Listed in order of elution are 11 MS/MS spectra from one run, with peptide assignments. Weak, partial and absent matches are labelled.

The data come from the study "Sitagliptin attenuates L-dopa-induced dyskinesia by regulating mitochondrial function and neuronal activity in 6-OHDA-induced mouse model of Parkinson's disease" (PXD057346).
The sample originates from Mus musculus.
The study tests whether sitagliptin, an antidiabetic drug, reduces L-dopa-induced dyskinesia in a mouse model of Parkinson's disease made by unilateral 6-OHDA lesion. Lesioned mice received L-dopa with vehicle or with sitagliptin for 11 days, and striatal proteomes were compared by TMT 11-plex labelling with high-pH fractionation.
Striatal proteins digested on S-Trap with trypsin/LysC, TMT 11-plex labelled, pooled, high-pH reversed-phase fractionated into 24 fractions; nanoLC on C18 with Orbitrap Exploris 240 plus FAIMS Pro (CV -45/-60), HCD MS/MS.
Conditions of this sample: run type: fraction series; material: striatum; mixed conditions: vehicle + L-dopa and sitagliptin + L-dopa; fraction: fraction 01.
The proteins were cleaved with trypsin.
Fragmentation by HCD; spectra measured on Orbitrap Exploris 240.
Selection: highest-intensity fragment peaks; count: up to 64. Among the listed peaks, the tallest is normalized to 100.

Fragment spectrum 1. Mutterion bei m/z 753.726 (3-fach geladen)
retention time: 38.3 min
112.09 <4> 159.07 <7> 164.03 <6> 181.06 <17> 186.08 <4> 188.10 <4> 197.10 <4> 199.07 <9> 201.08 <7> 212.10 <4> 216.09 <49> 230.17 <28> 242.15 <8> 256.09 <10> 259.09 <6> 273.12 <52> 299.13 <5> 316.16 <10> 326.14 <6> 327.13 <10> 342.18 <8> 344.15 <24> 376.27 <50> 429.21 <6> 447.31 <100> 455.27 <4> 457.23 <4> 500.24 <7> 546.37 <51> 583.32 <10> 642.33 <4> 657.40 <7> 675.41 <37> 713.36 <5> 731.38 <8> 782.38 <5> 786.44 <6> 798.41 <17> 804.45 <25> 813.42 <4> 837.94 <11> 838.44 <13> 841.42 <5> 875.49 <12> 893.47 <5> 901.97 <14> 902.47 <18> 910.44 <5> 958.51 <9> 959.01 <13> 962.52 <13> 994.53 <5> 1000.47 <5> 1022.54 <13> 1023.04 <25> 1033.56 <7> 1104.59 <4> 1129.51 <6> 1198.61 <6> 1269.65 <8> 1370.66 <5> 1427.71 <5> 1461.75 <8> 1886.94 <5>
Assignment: SQGAIQGRPPYAASAEEVAK(tmt) (prob. 0.99)
PTMs: a TMT 6/10/11-plex tag on K20 | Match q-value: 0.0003 | Species: Mus musculus
Labelled peaks: 376.27 = y1 | 447.31 = y2 | 546.37 = y3 | 675.41 = y4 | 804.45 = y5 | 875.49 = y6 | 962.52 = y7 | 1033.56 = y8 | 1104.59 = y9 | 1461.75 = y12 | 731.38 = y12++ | 837.94 = y14++ | 901.97 = y15++ | 958.51 = y16++ | 1022.54 = y18++ | 216.09 = b2 | 273.12 = b3 | 344.15 = b4 | 457.23 = b5 | 798.41 = b8 | 657.40 = y4-H2O | 786.44 = y5-H2O | 199.07 = b2-NH3 | 256.09 = b3-NH3 | 326.14 = b4-H2O | 327.13 = b4-NH3 | 188.10 = a2 | 316.16 = a4 | 159.07 = internal AS | 186.08 = internal QG | 201.08 = internal AE | 242.15 = internal IQ | 259.09 = internal EE | 342.18 = internal QGR | 429.21 = internal PPYA | 455.27 = internal IQGR | 500.24 = internal PPYAA | 112.09 = imm. R-NH3 | 230.17 = cleaved tag | 838.44 = y14++ M+1 | 902.47 = y15++ M+1 | 959.01 = y16++ M+1 | 1023.04 = y18++ M+1

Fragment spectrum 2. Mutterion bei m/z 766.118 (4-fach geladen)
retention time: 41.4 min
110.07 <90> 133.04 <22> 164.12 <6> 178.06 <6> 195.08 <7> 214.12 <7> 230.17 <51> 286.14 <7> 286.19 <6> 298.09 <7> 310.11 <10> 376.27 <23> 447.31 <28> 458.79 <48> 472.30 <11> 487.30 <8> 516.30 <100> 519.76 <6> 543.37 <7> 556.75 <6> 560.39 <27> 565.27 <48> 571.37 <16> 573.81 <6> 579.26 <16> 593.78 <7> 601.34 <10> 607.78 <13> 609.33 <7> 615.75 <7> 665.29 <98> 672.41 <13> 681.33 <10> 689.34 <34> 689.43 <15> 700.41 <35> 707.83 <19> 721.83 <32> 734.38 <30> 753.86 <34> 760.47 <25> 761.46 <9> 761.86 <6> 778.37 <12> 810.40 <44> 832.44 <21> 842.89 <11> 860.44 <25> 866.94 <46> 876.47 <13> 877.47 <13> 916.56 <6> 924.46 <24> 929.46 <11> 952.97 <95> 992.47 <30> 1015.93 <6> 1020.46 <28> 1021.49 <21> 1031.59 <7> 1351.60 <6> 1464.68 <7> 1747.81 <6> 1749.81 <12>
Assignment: VNK(tmt)EC(cam)C(cam)HGDLLEC(cam)ADDRAELAK(tmt) (prob. 0.99)
PTMs: a TMT 6/10/11-plex tag on K3, carbamidomethylation on C5, carbamidomethylation on C6, carbamidomethylation on C13 and a TMT 6/10/11-plex tag on K22 | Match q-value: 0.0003 | Species: Mus musculus
Labelled peaks: 376.27 = y1 | 447.31 = y2 | 560.39 = y3 | 689.43 = y4 | 760.47 = y5 | 916.56 = y6 | 458.79 = y6++ | 1031.59 = y7 | 516.30 = y7++ | 573.81 = y8++ | 609.33 = y9++ | 689.34 = y10++ | 753.86 = y11++ | 810.40 = y12++ | 866.94 = y13++ | 924.46 = y14++ | 952.97 = y15++ | 1021.49 = y16++ | 681.33 = y16+++ | 214.12 = b2 | 571.37 = b3 | 286.19 = b3++ | 700.41 = b4 | 860.44 = b5 | 1020.46 = b6 | 579.26 = b7++ | 607.78 = b8++ | 665.29 = b9++ | 721.83 = b10++ | 778.37 = b11++ | 842.89 = b12++ | 1015.93 = b15++ | 543.37 = a3 | 672.41 = a4 | 832.44 = a5 | 992.47 = a6 | 761.86 = parent-NH3++++ | 195.08 = internal HG | 286.14 = internal GDL | 298.09 = internal C(cam)H | 310.11 = internal HGD | 472.30 = internal NK(tmt) | 487.30 = internal K(tmt)E | 601.34 = internal NK(tmt)E | 110.07 = imm. H | 133.04 = imm. C(cam) | 230.17 = cleaved tag

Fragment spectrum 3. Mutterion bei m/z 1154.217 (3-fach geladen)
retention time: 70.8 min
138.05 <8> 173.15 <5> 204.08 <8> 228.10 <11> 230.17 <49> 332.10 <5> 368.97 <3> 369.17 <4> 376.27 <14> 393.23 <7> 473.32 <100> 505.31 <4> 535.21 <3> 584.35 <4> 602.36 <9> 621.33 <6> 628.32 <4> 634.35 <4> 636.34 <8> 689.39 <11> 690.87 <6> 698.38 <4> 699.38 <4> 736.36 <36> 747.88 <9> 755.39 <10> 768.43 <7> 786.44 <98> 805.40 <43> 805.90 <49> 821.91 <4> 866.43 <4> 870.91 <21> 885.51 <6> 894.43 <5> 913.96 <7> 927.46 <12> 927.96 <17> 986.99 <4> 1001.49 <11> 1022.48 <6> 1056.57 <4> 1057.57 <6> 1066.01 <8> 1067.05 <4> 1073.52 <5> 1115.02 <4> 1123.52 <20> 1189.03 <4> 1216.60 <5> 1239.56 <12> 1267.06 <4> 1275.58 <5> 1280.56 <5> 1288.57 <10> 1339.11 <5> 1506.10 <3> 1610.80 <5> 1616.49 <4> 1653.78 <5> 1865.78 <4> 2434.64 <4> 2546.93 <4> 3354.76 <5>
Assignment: (tmt)-YK(succ)DSAQK(tmt)DDMIFEDC(cam)GNVPSEPK(tmt) (prob. 0.90)
PTMs: a TMT 6/10/11-plex tag on the N-terminus, succinylation on K2, a TMT 6/10/11-plex tag on K7, carbamidomethylation on C15 and a TMT 6/10/11-plex tag on K23 | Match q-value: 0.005 | Species: Mus musculus
Labelled peaks: 376.27 = y1 | 473.32 = y2 | 602.36 = y3 | 689.39 = y4 | 786.44 = y5 | 885.51 = y6 | 1056.57 = y8 | 1216.60 = y9 | 393.23 = b1 | 621.33 = b2 | 736.36 = b3 | 894.43 = b5 | 1022.48 = b6 | 747.88 = b8++ | 805.40 = b9++ | 870.91 = b10++ | 927.46 = b11++ | 1288.57 = b17++ | 584.35 = y3-H2O | 768.43 = y5-H2O | 866.43 = a5 | 332.10 = internal C(cam)GN | 230.17 = cleaved tag | 805.90 = b9++ M+1 | 927.96 = b11++ M+1

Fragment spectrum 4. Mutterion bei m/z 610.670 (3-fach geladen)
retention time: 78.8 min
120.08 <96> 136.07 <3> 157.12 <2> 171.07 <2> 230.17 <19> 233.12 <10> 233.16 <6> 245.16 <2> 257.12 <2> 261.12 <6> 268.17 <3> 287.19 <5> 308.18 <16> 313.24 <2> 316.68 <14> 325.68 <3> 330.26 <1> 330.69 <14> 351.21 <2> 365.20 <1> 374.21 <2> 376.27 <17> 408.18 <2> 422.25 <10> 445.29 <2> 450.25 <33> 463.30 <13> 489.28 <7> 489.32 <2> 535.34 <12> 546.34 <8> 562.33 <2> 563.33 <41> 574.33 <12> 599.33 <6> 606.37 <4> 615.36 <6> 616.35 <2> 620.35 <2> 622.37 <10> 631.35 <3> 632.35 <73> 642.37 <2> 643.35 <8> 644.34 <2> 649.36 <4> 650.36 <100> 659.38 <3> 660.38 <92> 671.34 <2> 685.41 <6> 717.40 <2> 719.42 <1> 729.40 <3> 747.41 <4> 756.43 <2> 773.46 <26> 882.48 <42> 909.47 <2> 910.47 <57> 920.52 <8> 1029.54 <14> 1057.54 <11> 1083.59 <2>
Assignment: (tmt)-GYISPYFINT(-h2o)SK(tmt) (prob. 0.90)
PTMs: a TMT 6/10/11-plex tag on the N-terminus, dehydration on T10 and a TMT 6/10/11-plex tag on K12 | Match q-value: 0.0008 | Species: Mus musculus
Labelled peaks: 376.27 = y1 | 463.30 = y2 | 546.34 = y3 | 660.38 = y4 | 330.69 = y4++ | 773.46 = y5 | 920.52 = y6 | 1083.59 = y7 | 287.19 = b1 | 450.25 = b2 | 563.33 = b3 | 650.36 = b4 | 747.41 = b5 | 910.47 = b6 | 1057.54 = b7 | 445.29 = y2-H2O | 642.37 = y4-H2O | 643.35 = y4-NH3 | 756.43 = y5-NH3 | 632.35 = b4-H2O | 729.40 = b5-H2O | 422.25 = a2 | 535.34 = a3 | 622.37 = a4 | 719.42 = a5 | 882.48 = a6 | 1029.54 = a7 | 171.07 = internal T(-h2o)S | 233.12 = internal PY-CO | 261.12 = internal PY | 408.18 = internal PYF | 120.08 = imm. F | 136.07 = imm. Y | 230.17 = cleaved tag

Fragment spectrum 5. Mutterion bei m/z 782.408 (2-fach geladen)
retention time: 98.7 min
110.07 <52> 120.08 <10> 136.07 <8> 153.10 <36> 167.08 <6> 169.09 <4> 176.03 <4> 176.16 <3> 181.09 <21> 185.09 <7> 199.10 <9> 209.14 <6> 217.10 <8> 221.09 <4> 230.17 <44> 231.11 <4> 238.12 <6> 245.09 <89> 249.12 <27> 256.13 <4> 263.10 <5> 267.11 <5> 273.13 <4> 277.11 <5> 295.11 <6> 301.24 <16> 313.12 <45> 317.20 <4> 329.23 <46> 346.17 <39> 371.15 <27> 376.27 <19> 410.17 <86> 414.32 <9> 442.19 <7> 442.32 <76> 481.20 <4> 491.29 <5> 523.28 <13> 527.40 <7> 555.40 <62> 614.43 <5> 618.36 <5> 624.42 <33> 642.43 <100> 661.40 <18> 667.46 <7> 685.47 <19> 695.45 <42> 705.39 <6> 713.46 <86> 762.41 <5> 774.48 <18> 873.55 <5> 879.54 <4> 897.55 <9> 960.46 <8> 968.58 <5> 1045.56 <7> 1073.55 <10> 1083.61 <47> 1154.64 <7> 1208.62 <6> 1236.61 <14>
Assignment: (tmt)-VIISAPSADAPM(ox)F (prob. 0.99)
PTMs: a TMT 6/10/11-plex tag on the N-terminus and oxidation on M12 | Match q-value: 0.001
Labelled peaks: 313.12 = y2 | 410.17 = y3 | 481.20 = y4 | 329.23 = b1 | 442.32 = b2 | 555.40 = b3 | 642.43 = b4 | 713.46 = b5 | 897.55 = b7 | 968.58 = b8 | 1083.61 = b9 | 1154.64 = b10 | 249.12 = y2-CH4SO | 295.11 = y2-H2O | 346.17 = y3-CH4SO | 624.42 = b4-H2O | 695.45 = b5-H2O | 879.54 = b7-H2O | 301.24 = a1 | 414.32 = a2 | 527.40 = a3 | 614.43 = a4 | 685.47 = a5 | 167.08 = internal PS-H2O | 169.09 = internal AP | 185.09 = internal PS | 217.10 = internal PM(ox)-CO | 238.12 = internal SAP-H2O | 245.09 = internal PM(ox) | 256.13 = internal SAP | 371.15 = internal PSAD | 442.19 = internal PSADA | 120.08 = imm. F | 230.17 = cleaved tag

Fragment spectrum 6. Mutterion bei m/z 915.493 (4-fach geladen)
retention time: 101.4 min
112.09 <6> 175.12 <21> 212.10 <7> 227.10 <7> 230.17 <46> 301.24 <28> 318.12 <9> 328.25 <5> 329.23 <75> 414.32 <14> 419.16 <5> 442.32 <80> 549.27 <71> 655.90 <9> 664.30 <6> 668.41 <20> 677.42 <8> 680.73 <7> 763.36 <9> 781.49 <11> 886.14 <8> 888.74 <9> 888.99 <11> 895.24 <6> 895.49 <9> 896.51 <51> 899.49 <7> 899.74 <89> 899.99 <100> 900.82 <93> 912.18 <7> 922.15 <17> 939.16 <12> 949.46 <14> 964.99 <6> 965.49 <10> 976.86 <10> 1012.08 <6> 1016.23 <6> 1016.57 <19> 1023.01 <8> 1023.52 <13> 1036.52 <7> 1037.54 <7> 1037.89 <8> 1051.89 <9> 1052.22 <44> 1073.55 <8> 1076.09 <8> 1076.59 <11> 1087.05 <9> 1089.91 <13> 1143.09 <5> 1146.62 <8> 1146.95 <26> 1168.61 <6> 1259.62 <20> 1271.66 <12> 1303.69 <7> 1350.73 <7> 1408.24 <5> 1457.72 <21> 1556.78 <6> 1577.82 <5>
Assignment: (tmt)-VIPELN(deam)GK(tmt)LTGM(ox)AFRVPTPNVSVVDLTC(cam)R (prob. 0.99)
PTMs: a TMT 6/10/11-plex tag on the N-terminus, deamidation on N6, a TMT 6/10/11-plex tag on K8, oxidation on M12 and carbamidomethylation on C28 | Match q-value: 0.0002
Labelled peaks: 175.12 = y1 | 549.27 = y4 | 664.30 = y5 | 763.36 = y6 | 949.46 = y8 | 1259.62 = y11 | 1457.72 = y13 | 1556.78 = y14 | 329.23 = b1 | 442.32 = b2 | 668.41 = b4 | 781.49 = b5 | 896.51 = b6 | 655.90 = b8++ | 318.12 = y2-NH3 | 419.16 = y3-NH3 | 301.24 = a1 | 414.32 = a2 | 899.49 = parent-CH4SO++++ | 112.09 = imm. R-NH3 | 230.17 = cleaved tag

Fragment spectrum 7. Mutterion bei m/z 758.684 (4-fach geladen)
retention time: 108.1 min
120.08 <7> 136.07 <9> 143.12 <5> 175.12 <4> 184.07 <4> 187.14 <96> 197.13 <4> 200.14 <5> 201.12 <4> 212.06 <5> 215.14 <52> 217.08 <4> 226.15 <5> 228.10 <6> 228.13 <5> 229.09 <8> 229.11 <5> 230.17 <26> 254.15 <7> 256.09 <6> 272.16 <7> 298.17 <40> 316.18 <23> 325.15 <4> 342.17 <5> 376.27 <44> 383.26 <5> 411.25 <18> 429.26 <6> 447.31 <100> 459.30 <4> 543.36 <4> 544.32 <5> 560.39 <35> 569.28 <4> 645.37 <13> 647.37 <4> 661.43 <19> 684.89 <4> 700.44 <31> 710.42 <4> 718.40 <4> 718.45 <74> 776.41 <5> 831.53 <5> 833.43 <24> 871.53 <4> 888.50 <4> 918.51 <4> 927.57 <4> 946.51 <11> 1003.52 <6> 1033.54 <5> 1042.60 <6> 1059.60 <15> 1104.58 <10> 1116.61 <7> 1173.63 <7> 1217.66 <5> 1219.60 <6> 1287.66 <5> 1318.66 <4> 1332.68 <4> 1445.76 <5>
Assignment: TLTIVDTGIGMTK(tmt)ADLINNLGTIAK(tmt) (prob. 0.45) / TLTLVDTGIGMTK(tmt)ADLINNLGTIAK(tmt) (prob. 0.45)
Labelled peaks, taking the likeliest candidate: 376.27 = y1 | 447.31 = y2 | 560.39 = y3 | 661.43 = y4 | 718.45 = y5 | 831.53 = y6 | 1059.60 = y16++ | 215.14 = b2 | 316.18 = b3 | 429.26 = b4 | 543.36 = y3-NH3 | 700.44 = y5-H2O | 927.57 = y7-H2O | 1042.60 = y8-NH3 | 197.13 = b2-H2O | 298.17 = b3-H2O | 411.25 = b4-H2O | 187.14 = a2 | 200.14 = internal IN-CO | 201.12 = internal DL-CO | 217.08 = internal DT | 228.13 = internal IN | 229.09 = internal NN | 229.11 = internal DL | 254.15 = internal TGI-H2O | 272.16 = internal TGI | 342.17 = internal INN | 459.30 = internal TK(tmt) | 544.32 = internal K(tmt)AD | 645.37 = internal TK(tmt)AD | 647.37 = internal GMTK(tmt) | 230.17 = cleaved tag

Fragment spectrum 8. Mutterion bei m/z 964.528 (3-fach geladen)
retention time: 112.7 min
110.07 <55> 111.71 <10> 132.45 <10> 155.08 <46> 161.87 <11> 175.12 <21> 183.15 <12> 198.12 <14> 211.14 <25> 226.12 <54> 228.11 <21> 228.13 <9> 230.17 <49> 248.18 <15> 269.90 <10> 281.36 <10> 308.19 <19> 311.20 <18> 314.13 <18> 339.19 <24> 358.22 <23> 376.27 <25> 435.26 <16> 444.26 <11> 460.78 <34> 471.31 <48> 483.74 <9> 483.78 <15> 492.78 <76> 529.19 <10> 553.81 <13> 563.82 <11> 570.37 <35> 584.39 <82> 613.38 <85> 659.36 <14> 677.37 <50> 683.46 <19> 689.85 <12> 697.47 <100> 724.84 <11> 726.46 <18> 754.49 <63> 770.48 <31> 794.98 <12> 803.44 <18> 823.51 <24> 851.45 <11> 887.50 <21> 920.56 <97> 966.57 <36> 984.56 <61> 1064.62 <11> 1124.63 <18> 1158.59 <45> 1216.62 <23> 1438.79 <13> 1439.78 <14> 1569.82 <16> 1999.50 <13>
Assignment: (tmt)-QILLGPN(deam)TGLSGGMPGALPPLPGK(tmt)M(ox) (prob. 0.90)
PTMs: a TMT 6/10/11-plex tag on the N-terminus, deamidation on N7, a TMT 6/10/11-plex tag on K24 and oxidation on M25 | Species: Mus musculus
Labelled peaks: 677.37 = y4 | 339.19 = y4++ | 887.50 = y6 | 444.26 = y6++ | 984.56 = y7 | 492.78 = y7++ | 358.22 = b1 | 471.31 = b2 | 584.39 = b3 | 697.47 = b4 | 754.49 = b5 | 966.57 = b7 | 1124.63 = b9 | 1438.79 = b13 | 1569.82 = b14 | 613.38 = y4-CH4SO | 659.36 = y4-H2O | 726.46 = y5-CH4SO | 823.51 = y6-CH4SO | 920.56 = y7-CH4SO | 460.78 = y7-CH4SO++ | 226.12 = internal PGA | 308.19 = internal LPP | 314.13 = internal PN(deam)T | 230.17 = cleaved tag

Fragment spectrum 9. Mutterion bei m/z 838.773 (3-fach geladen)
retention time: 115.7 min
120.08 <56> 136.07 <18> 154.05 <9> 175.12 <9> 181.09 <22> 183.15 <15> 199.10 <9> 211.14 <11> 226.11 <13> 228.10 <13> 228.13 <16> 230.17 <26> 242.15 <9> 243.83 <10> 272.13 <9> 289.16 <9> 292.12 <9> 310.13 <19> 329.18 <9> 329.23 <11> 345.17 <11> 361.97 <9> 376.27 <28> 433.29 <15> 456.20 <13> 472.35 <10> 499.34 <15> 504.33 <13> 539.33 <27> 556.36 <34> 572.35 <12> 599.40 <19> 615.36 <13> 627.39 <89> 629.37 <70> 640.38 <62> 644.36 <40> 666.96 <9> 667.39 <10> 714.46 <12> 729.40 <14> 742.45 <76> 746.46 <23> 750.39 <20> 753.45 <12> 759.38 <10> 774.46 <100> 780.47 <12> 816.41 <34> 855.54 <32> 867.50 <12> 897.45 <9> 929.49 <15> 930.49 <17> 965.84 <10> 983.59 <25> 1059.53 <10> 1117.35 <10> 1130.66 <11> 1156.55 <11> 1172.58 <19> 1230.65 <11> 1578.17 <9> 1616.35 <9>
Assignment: (tmt)-VGIGAFPTEQINEIGDLLQ(deam)NR (prob. 0.95)
PTMs: a TMT 6/10/11-plex tag on the N-terminus and deamidation on Q19 | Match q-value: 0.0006 | Species: Mus musculus
Labelled peaks: 175.12 = y1 | 289.16 = y2 | 644.36 = y5 | 759.38 = y6 | 816.41 = y7 | 929.49 = y8 | 1172.58 = y10 | 329.23 = b1 | 499.34 = b3 | 556.36 = b4 | 627.39 = b5 | 774.46 = b6 | 272.13 = y2-NH3 | 599.40 = a5 | 746.46 = a6 | 228.13 = internal GIG | 242.15 = internal IGA | 456.20 = internal PTEQ | 120.08 = imm. F | 230.17 = cleaved tag | 930.49 = y8 M+1

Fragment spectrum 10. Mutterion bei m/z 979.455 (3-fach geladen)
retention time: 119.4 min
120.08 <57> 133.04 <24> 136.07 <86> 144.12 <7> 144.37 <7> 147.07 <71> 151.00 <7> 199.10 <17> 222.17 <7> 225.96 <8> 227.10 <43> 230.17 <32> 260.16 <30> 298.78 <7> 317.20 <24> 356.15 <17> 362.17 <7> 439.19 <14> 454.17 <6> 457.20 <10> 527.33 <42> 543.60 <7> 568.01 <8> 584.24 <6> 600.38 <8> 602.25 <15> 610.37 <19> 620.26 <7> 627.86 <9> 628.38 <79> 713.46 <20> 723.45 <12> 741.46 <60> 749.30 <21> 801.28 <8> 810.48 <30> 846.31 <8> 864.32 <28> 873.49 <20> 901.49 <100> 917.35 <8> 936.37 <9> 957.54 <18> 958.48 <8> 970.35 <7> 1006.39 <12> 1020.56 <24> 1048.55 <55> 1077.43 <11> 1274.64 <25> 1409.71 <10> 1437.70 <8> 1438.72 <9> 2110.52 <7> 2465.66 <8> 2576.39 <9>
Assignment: (tmt)-SPLTIC(cam)FPEYPGSNTYEDAAAYIQ (prob. 0.90)
PTMs: a TMT 6/10/11-plex tag on the N-terminus and carbamidomethylation on C6 | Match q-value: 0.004 | Species: Mus musculus
Labelled peaks: 147.07 = y1 | 260.16 = y2 | 317.20 = b1 | 527.33 = b3 | 628.38 = b4 | 741.46 = b5 | 901.49 = b6 | 1048.55 = b7 | 1274.64 = b9 | 1437.70 = b10 | 610.37 = b4-H2O | 723.45 = b5-H2O | 600.38 = a4 | 713.46 = a5 | 873.49 = a6 | 1020.56 = a7 | 1409.71 = a10 | 199.10 = internal PE-CO | 227.10 = internal PE | 356.15 = internal PGSN | 457.20 = internal PGSNT | 620.26 = internal PGSNTY | 120.08 = imm. F | 133.04 = imm. C(cam) | 136.07 = imm. Y | 230.17 = cleaved tag

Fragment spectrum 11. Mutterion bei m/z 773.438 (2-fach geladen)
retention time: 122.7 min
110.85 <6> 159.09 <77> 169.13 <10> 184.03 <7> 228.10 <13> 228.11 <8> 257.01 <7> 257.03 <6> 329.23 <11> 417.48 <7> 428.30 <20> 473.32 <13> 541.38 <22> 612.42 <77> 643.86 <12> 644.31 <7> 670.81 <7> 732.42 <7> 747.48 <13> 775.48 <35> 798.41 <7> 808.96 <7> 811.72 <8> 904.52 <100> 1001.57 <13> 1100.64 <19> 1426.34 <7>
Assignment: (tmt)-VVLAYEPVWAIG (prob. 0.99)
PTMs: a TMT 6/10/11-plex tag on the N-terminus | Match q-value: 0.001 | Species: Mus musculus
Labelled peaks: 329.23 = b1 | 428.30 = b2 | 541.38 = b3 | 612.42 = b4 | 775.48 = b5 | 904.52 = b6 | 1001.57 = b7 | 1100.64 = b8 | 747.48 = a5 | 159.09 = imm. W